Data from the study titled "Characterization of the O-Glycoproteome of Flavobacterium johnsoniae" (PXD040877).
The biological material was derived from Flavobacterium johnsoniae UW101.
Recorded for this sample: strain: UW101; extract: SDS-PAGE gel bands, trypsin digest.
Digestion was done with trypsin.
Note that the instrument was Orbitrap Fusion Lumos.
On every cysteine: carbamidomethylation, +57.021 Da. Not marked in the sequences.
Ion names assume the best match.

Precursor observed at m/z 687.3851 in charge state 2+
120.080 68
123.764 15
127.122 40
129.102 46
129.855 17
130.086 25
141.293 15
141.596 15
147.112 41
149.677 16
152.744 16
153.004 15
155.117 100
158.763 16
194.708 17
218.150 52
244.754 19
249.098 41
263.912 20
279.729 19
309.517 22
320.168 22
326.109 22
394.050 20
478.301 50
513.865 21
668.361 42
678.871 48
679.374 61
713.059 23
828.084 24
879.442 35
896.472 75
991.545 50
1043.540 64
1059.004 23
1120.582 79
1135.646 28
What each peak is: y1+ +K = 147.112; y2+ +A = 218.150; y4+ +FL = 478.301; y9+ = 991.545; y10+ +E = 1120.582; b1+ +(+26.02)-K = 155.117; b6+ = 668.361; b8+ +LD = 896.472; b9+ +F = 1043.540; y1-H2O+ = 129.102; y1-NH3+ = 130.086; b8-NH3+ = 879.442; a1+ = 127.122; precursor-NH3++ = 678.871; Imm-F = 120.080; precursor-NH3++ iso1 = 679.374
Sequence: (+26.02)-KVEGLDLDFLAK
Estimated confidence: 60%
Next best: none of these (40%)
Neutral mass: 1372.756 Da